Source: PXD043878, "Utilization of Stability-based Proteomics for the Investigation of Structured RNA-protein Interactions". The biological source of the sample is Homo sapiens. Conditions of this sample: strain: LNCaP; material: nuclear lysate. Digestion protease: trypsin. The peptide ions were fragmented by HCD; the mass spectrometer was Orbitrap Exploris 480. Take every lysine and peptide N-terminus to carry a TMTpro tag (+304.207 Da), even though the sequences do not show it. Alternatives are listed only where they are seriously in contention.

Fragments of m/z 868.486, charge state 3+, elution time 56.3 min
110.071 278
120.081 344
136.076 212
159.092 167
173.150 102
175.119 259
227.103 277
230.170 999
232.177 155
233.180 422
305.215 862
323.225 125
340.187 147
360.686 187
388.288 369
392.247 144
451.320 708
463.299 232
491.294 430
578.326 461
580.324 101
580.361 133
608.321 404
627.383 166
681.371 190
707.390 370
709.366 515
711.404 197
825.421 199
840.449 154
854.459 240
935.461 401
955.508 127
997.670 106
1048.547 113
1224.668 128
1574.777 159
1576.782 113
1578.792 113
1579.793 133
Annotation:
| m/z | ion |
|---|---|
| 451.320 | y1 |
| 580.361 | y2 |
| 711.404 | y3 |
| 840.449 | y4 |
| 392.247 | b1 |
| 608.321 | b3 |
| 707.390 | b4 |
| 854.459 | b5 |
| 955.508 | b6 |
| 580.324 | a3 |
| 120.081 | F immonium |
| 305.215 | intact tag |
Candidate peptides:
  SSEVFTTFKQEMEK - high
Modifications: only the fixed ones
Molecular formula: C98[13C]21H190N20[15N]6O35S
Intensity explained: 35%
Bond coverage: 9 of 13
Protein match: Alpha-taxilin (TXLNA, P40222)
Residues the ladder does not order: S2-E3, T7-Q10